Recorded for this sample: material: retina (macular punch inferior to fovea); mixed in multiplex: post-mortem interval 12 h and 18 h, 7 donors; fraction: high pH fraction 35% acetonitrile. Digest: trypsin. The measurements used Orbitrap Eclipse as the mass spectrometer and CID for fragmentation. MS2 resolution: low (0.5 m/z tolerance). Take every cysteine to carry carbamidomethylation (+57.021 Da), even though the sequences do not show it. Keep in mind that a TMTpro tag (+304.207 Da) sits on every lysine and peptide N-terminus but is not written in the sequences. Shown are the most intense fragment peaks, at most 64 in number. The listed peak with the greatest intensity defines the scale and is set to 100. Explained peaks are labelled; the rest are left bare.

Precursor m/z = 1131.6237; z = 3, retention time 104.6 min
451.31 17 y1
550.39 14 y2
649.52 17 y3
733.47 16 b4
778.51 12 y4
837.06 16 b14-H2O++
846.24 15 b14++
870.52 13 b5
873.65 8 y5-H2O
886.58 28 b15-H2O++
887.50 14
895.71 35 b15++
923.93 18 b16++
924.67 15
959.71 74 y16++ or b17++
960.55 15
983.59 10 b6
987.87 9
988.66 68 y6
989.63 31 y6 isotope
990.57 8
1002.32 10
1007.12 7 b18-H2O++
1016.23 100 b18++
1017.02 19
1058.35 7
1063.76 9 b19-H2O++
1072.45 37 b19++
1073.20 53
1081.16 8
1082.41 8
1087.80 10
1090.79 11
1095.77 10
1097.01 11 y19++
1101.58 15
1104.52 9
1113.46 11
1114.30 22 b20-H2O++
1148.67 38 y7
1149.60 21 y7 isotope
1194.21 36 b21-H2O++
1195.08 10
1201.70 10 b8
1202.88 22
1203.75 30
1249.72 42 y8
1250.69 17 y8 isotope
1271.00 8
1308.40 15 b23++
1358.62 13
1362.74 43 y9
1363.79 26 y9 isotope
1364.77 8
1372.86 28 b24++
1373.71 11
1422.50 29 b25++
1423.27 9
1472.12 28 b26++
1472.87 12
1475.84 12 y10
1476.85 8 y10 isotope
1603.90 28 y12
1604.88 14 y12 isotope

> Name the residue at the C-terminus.
Lysine, i.e. K.

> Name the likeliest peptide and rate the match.
DTLVHLFAGGCGGTVGAILTCPLEVVK
Probability: 99%

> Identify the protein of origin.
Solute carrier family 25 member 36 (SLC25A36, Q96CQ1), residues 5 to 31.

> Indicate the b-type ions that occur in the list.
b4, b5, b6, b8, b14, b15, b16, b18, b19, b23, b24, b25 and b26.

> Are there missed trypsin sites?
None.

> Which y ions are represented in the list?
y1, y2, y3, y4, y6, y7, y8, y9, y10, y12 and y19.